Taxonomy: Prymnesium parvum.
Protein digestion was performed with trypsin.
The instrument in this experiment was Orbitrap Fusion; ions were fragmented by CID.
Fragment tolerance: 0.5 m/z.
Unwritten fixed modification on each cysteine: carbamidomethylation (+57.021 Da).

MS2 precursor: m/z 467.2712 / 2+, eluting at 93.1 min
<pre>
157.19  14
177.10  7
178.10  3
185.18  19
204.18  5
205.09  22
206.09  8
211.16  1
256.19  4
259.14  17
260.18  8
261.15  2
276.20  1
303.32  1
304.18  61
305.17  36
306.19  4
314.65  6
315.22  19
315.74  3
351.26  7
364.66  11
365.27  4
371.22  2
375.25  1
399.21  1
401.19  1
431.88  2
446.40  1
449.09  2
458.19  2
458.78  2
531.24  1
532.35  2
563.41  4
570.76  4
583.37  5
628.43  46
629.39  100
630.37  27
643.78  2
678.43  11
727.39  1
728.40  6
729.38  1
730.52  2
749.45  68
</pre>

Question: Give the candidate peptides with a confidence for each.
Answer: ALADVLFGK
Match probability: 99%

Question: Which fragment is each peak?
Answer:
  157.19 a2
  185.18 b2
  204.18 y2
  256.19 b3
  351.26 y3
  371.22 b4
  563.41 y5
  583.37 b6
  678.43 y6
  730.52 b7
  749.45 y7